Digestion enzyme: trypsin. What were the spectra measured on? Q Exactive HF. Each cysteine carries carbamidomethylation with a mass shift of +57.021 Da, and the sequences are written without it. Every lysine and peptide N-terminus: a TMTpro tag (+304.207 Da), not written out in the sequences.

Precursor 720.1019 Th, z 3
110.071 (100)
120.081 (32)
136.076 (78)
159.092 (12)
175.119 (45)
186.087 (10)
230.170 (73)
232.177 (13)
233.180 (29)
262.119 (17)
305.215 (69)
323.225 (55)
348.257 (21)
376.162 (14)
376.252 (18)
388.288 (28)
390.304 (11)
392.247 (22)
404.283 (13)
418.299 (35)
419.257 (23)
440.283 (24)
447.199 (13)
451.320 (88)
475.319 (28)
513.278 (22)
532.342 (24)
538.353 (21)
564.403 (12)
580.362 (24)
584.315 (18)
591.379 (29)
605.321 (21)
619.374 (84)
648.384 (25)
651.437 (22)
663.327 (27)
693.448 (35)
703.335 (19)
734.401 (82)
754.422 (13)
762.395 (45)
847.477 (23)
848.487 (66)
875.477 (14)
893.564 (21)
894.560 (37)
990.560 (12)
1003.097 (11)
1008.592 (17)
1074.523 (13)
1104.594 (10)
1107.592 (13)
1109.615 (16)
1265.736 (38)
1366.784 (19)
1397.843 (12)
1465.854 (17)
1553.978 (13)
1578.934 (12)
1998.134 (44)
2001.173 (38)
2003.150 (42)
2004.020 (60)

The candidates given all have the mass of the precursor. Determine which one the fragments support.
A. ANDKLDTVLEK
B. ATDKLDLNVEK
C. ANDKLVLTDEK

Best fit: A
b and y ion matches: 12 for A, 4 for B and 7 for C.

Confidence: 99%
Labelled peaks: 451.320 (y1) | 305.215 (whole tag) | 1265.736 (b6) | 693.448 (y3) | 580.362 (y2) | 893.564 (y5) | 348.257 (a1) | 605.321 (b3) | 1366.784 (b7) | 376.252 (b1) | 1008.592 (y6) | 1465.854 (b8) | 1553.978 (y8) | 1578.934 (b9)